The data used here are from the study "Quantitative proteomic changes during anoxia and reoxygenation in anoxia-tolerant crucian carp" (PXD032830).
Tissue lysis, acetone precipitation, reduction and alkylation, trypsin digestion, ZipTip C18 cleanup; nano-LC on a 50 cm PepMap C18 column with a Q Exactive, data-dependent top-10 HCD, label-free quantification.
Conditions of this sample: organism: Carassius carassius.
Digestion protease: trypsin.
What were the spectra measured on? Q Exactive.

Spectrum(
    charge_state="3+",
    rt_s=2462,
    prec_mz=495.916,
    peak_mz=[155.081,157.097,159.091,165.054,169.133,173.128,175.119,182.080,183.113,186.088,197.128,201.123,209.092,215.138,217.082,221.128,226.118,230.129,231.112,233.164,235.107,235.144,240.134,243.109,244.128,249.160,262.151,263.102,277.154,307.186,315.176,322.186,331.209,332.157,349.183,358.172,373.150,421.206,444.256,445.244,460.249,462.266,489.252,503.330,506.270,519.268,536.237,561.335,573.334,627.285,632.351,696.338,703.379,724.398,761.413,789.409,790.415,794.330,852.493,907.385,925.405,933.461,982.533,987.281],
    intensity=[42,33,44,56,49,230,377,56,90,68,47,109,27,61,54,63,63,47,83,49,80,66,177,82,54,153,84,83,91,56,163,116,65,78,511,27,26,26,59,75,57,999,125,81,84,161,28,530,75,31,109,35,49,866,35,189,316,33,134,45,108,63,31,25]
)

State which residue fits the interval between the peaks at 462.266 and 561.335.
The gap equals 99.069 and corresponds to valine (V), which has a residue mass of 99.068.

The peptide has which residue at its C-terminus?
R = arginine.

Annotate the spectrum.
int. LS-CO at 173.128, y1 at 175.119, int. LS-H2O at 183.113, int. GQ at 186.088, int. LS at 201.123, int. FD-CO at 235.107, b3 at 243.109, y2 at 262.151, int. FD at 263.102, y3-NH3 at 332.157, y3 at 349.183, b4-NH3 at 373.150, int. EKY at 421.206, y4-H2O at 444.256, y4-NH3 at 445.244, y4 at 462.266, int. DEKY at 536.237, y5 at 561.335, y6 at 724.398, y7 at 852.493, b8-H2O at 907.385, b8 at 925.405

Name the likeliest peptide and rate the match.
GGQFDEKYVLSSR - 0.99

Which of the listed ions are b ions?
b3 and b8.

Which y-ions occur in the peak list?
y1, y2, y3, y4, y5, y6 and y7.